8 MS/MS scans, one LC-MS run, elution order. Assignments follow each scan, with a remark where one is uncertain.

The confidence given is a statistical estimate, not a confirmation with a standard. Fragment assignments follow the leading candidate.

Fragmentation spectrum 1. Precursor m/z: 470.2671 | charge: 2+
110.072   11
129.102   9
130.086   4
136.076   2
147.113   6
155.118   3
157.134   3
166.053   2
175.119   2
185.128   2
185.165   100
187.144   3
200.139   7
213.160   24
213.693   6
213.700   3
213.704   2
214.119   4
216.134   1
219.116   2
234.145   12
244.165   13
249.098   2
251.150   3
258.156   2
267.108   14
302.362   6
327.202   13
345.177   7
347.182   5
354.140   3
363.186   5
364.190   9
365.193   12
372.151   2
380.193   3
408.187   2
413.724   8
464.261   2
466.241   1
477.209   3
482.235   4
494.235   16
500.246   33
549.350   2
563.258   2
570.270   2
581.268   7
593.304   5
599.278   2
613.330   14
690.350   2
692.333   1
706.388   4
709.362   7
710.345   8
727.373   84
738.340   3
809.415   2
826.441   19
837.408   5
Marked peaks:
y_1+	147.113
y_2+	234.145
y_3+	363.186
y_4+	500.246
y_5+	613.330
y_6+	727.373
y_6++	364.190
y_7+	826.441
y_7++	413.724
b_2+	213.160
b_3+	327.202
b_6+	706.388
y_1-H2O+	129.102
y_1-NH3+	130.086
y_2-H2O+	216.134
y_3-H2O+	345.177
y_4-H2O+	482.235
y_6-H2O+	709.362
y_6-NH3+	710.345
y_7-NH3+	809.415
a_2+	185.165
internal VN	214.119
internal HE-H2O	249.098
internal IH	251.150
internal HE	267.108
internal HES	354.140
internal NIH	365.193
internal IHE	380.193
internal VNIH	464.261
internal NIHE	494.235
imm. H	110.072
Top candidate: LVNIHESK
Est. probability: 99%
Calculated monoisotopic mass: 938.5185 Da
Error: +1.2 ppm

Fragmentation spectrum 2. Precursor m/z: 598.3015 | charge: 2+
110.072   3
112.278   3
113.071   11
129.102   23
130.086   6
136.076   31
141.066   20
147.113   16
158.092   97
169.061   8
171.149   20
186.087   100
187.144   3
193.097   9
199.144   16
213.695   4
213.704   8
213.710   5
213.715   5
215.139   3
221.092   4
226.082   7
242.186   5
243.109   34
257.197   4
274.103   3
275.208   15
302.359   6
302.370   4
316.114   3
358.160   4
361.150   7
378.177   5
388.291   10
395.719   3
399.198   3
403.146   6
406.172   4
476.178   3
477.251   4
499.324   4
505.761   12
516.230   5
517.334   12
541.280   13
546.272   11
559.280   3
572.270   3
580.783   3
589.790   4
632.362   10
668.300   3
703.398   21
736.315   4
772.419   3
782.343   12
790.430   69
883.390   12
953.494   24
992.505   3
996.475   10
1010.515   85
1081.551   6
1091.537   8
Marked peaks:
y_1+	147.113
y_2+	275.208
y_3+	388.291
y_4+	517.334
y_5+	632.362
y_6+	703.398
y_7+	790.430
y_7++	395.719
y_8+	953.494
y_8++	477.251
y_9+	1010.515
y_9++	505.761
y_10+	1081.551
y_10++	541.280
b_2+	186.087
b_3+	243.109
b_4+	406.172
y_1-H2O+	129.102
y_1-NH3+	130.086
y_2-H2O+	257.197
y_4-H2O+	499.324
y_7-H2O+	772.419
y_9-H2O+	992.505
b_2-NH3+	169.061
b_3-NH3+	226.082
b_5-NH3+	476.178
a_2+	158.092
a_4+	378.177
precursor-NH3++	589.790
internal GY-CO	193.097
internal GY	221.092
internal LK	242.186
internal SAD	274.103
internal ADE	316.114
internal DEL	358.160
internal SADE	403.146
imm. Y	136.076
Top candidate: NAGYSADELKK
Est. probability: 99%
Calculated monoisotopic mass: 1194.5881 Da
Error: +0.3 ppm

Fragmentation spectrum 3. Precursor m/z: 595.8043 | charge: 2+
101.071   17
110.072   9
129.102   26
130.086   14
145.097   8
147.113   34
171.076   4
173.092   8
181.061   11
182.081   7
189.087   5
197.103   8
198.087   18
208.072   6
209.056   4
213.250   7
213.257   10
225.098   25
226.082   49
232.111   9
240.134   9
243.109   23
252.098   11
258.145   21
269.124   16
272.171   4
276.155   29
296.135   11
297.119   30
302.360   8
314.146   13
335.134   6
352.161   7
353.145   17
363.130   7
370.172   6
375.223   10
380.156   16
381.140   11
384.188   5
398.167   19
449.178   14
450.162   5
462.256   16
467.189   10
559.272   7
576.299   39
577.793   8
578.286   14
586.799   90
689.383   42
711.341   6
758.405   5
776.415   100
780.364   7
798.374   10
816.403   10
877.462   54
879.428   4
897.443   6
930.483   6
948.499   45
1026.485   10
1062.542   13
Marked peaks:
y_1+	147.113
y_2+	276.155
y_3+	375.223
y_4+	462.256
y_5+	576.299
y_6+	689.383
y_7+	776.415
y_8+	877.462
y_9+	948.499
y_10+	1062.542
b_2+	243.109
b_3+	314.146
y_1-H2O+	129.102
y_1-NH3+	130.086
y_2-H2O+	258.145
y_5-NH3+	559.272
y_7-H2O+	758.405
y_9-H2O+	930.483
b_2-H2O+	225.098
b_2-NH3+	226.082
b_3-H2O+	296.135
b_3-NH3+	297.119
b_4-NH3+	398.167
b_7-H2O+	711.341
b_8-H2O+	798.374
b_9-H2O+	897.443
b_10-H2O+	1026.485
a_1+	101.071
precursor-H2O++	586.799
internal AT-CO	145.097
internal TS-H2O	171.076
internal AT	173.092
internal TS	189.087
Top candidate: QNATSLNSVEK
Est. probability: 99%
Calculated monoisotopic mass: 1189.5939 Da
Error: +0.1 ppm

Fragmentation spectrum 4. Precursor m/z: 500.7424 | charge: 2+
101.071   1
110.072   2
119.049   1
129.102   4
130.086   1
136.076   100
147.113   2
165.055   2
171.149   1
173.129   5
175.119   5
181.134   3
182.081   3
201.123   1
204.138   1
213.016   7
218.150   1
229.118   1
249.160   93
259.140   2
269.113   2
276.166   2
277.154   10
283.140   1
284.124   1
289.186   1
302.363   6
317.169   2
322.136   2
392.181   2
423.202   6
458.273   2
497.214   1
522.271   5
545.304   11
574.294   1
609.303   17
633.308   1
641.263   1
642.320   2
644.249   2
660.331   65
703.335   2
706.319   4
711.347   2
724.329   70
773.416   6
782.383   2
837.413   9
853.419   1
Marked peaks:
y_1+	175.119
y_2+	276.166
y_3+	423.202
y_4+	522.271
y_5+	609.303
y_6+	724.329
y_7+	837.413
b_2+	277.154
b_3+	392.181
y_4-CH4SO+	458.273
y_5-CH4SO+	545.304
y_6-CH4SO+	660.331
y_6-H2O+	706.319
y_7-CH4SO+	773.416
a_2+	249.160
internal ID-CO	201.123
internal ID	229.118
imm. Y	136.076
Top candidate: YIDSVM[Oxidation]TR
Est. probability: 99%
Calculated monoisotopic mass: 999.4695 Da
Error: +0.7 ppm

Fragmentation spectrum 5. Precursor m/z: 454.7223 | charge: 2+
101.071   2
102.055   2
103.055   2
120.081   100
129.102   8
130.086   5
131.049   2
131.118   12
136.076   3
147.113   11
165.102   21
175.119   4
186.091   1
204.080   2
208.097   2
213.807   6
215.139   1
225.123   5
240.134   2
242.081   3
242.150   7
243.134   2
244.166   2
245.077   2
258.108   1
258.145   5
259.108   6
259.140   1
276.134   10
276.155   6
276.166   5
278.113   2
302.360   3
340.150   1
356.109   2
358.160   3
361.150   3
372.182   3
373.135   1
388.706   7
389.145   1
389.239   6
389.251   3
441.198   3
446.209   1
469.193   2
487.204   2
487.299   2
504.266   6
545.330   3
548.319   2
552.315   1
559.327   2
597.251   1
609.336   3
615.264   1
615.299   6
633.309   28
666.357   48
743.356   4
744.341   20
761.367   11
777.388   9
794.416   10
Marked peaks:
y_1+	147.113
y_2+	276.155
y_3+	389.239
y_4+	504.266
y_5+	633.309
y_6+	761.367
b_2+	276.134
y_1-H2O+	129.102
y_1-NH3+	130.086
y_2-H2O+	258.145
y_5-H2O+	615.299
y_6-H2O+	743.356
y_6-NH3+	744.341
y_6-H2O++	372.182
b_2-NH3+	259.108
precursor-NH3++	446.209
internal LE-CO	215.139
internal LE-H2O	225.123
internal LE	243.134
internal ED	245.077
internal QE	258.108
internal EDL-H2O	340.150
internal EDL	358.160
internal QED	373.135
internal EDLE	487.204
imm. Q	101.071
imm. E	102.055
imm. F	120.081
Top candidate: FQEDLEK
Est. probability: 99%
Calculated monoisotopic mass: 907.4287 Da
Error: +1.5 ppm
Probably mixed in: IQGGYITR, 2+, precursor 454.25. Ions: y_1+ 175.119, b_2+ 242.150, y_2+ 276.166, y_3+ 389.251, y_4+ 552.315, y_5+ 609.336, y_6+ 666.357, y_7+ 794.416

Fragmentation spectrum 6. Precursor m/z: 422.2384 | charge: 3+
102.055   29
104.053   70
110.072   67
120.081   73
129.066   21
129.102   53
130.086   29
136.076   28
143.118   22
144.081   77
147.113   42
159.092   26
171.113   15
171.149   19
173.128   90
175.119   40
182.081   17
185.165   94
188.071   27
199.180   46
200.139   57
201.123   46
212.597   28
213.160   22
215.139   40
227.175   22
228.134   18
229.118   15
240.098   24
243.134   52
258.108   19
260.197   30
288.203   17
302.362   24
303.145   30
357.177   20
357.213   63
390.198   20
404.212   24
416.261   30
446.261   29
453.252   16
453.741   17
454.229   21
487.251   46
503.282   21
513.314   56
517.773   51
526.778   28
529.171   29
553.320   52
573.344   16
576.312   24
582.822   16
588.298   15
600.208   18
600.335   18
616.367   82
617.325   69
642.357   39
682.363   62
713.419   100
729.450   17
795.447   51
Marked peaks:
y_1+	175.119
y_2+	288.203
y_3+	416.261
y_4+	553.320
y_5+	682.363
y_6+	795.447
y_8++	526.778
y_9++	576.312
b_2+	213.160
y_7-H2O++	453.252
y_7-NH3++	453.741
y_8-H2O++	517.773
a_2+	185.165
internal VEQ	357.177
imm. E	102.055
imm. H	110.072
Top candidate: IVEQIEHQIR
Est. probability: 50%
Lower-ranked matches: IVEQLEHQIR - 50%

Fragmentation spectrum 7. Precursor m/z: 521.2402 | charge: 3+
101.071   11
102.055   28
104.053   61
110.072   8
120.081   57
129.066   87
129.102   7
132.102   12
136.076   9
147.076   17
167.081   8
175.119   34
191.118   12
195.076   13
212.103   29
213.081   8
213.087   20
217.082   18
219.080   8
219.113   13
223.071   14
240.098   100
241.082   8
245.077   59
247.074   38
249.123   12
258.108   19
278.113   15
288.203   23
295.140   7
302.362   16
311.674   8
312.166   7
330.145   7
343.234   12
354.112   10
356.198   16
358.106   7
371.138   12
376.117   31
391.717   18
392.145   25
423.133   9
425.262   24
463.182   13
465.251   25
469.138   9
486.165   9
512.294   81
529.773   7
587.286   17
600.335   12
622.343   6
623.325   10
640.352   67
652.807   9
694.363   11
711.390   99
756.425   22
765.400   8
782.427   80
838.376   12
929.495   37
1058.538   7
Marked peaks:
y_1+	175.119
y_2+	288.203
y_3+	425.262
y_4+	512.294
y_5+	640.352
y_6+	711.390
y_6++	356.198
y_7+	782.427
y_7++	391.717
y_8+	929.495
y_8++	465.251
y_9+	1058.538
y_9++	529.773
y_10++	587.286
y_11++	652.807
b_2+	258.108
y_5-H2O+	622.343
y_5-NH3+	623.325
y_5-H2O++	311.674
y_5-NH3++	312.166
y_6-NH3+	694.363
y_7-NH3+	765.400
b_2-H2O+	240.098
b_2-NH3+	241.082
b_3-H2O+	371.138
b_4-H2O+	486.165
a_1+	102.055
internal FA-CO	191.118
internal DE-CO	217.082
internal MD-CO	219.080
internal FA	219.113
internal DE	245.077
internal MD	247.074
internal MDE-H2O	358.106
internal MDE	376.117
internal DEF	392.145
internal DEFA	463.182
imm. Q	101.071
imm. M	104.053
imm. H	110.072
imm. F	120.081
Top candidate: EQMDEFAAQSHLR
Est. probability: 99%
Calculated monoisotopic mass: 1560.6991 Da
Error: -0.2 ppm

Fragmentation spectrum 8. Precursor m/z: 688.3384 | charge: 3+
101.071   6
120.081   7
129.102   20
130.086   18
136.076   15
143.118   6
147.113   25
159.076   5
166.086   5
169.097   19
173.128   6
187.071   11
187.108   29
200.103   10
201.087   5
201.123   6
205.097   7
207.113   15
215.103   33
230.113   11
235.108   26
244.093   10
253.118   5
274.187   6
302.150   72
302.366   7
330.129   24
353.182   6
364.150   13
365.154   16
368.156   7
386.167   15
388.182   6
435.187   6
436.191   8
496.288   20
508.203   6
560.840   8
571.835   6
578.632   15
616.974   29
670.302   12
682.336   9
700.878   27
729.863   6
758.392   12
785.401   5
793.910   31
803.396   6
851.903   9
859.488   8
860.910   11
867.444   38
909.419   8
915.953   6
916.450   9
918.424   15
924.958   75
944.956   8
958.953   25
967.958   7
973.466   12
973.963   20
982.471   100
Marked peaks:
y_1+	147.113
y_10++	571.835
y_12++	700.878
y_13++	758.392
y_14++	793.910
y_15++	867.444
y_15+++	578.632
y_16++	924.958
y_16+++	616.974
y_17++	982.471
b_2+	215.103
b_3+	330.129
b_17++	958.953
y_1-H2O+	129.102
y_1-NH3+	130.086
y_6-NH3++	302.150
y_14-NH3++	785.401
y_16-H2O++	915.953
y_16-NH3++	916.450
y_17-H2O++	973.466
y_17-NH3++	973.963
a_2+	187.108
precursor-H2O+++	682.336
internal AD-CO	159.076
internal SL-CO	173.128
internal AD	187.071
internal SL	201.123
imm. F	120.081
Top candidate: VDDFADEELRRPSSLGEK
Est. probability: 90%
Calculated monoisotopic mass: 2061.9967 Da
Error: -1.6 ppm

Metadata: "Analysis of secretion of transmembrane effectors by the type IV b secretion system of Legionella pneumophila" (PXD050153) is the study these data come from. The sample was sourced from Legionella pneumophila. The protein sample was treated with trypsin for digestion. Run on Q Exactive, fragmented with HCD.